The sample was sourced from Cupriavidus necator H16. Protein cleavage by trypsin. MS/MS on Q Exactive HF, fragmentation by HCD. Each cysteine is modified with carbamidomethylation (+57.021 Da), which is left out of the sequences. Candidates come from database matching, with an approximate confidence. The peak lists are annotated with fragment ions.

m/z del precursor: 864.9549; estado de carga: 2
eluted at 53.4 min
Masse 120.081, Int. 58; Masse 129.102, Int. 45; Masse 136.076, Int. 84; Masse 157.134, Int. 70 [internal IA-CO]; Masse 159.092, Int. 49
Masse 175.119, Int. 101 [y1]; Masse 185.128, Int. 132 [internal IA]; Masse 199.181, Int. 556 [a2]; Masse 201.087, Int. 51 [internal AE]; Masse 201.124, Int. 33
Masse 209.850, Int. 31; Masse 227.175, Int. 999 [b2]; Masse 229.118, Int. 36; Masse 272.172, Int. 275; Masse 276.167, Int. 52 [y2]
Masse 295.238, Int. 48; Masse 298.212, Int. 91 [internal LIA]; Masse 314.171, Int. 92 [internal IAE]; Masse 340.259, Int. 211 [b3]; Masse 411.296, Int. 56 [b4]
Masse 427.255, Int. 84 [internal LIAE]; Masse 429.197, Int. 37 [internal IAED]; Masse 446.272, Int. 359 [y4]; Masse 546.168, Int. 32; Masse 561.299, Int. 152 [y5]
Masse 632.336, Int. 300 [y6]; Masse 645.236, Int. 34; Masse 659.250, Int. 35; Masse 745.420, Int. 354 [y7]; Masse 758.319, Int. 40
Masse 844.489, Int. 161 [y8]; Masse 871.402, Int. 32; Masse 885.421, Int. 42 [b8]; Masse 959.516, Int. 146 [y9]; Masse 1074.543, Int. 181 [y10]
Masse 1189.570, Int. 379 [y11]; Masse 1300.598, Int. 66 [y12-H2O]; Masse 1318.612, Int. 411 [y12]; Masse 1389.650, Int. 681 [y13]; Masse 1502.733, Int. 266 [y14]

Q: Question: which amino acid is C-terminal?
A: Arginine, written R.

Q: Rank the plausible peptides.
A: ILIAEDDDVLADGLTR 0.99

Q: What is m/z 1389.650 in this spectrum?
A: m/z 1389.650 = y13; the last 13 residues (AEDDDVLADGLTR), charge 1+.

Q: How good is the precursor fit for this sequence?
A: m/z calculated: 864.9543. Resulting error: +0.6 ppm.

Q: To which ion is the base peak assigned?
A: m/z 227.175 is due to b2, that is, the first 2 residues (IL), charge 1+.

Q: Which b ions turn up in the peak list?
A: b2, b3, b4 and b8.